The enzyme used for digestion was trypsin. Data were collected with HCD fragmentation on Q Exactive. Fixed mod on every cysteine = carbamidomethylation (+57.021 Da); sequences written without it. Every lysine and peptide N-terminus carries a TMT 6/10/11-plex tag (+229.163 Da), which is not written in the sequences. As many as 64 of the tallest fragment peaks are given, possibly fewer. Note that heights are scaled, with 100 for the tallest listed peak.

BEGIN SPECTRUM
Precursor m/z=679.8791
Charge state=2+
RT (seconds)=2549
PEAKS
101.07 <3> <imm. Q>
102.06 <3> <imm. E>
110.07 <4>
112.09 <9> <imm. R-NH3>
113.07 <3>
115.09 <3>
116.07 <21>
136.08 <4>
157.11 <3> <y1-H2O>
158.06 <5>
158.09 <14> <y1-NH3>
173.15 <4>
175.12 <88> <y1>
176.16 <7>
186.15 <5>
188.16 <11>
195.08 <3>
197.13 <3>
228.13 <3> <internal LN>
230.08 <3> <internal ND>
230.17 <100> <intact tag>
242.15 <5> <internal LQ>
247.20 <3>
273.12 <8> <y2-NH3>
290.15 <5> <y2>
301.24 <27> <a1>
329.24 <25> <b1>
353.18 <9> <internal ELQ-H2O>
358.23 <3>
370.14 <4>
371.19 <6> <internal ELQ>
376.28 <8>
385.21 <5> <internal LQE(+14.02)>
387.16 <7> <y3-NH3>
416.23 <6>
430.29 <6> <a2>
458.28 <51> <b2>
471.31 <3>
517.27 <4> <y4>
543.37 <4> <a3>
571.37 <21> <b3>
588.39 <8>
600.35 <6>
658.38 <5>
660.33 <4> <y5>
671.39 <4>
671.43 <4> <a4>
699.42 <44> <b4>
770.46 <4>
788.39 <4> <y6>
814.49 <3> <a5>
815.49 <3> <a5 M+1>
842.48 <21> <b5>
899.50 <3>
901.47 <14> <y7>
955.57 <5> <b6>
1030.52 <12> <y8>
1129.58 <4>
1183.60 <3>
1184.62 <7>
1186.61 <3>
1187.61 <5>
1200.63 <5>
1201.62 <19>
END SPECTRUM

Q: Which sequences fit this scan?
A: {"VELQE(+14.02)LNDR": "90%"}

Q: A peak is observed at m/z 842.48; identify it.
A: The peak at m/z 842.48 is assigned to b5, which represents the first 5 residues (VELQE), charge 1+.

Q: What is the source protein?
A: Vimentin (Vim, P20152), residues 105 to 113 (shared; other genes: 1).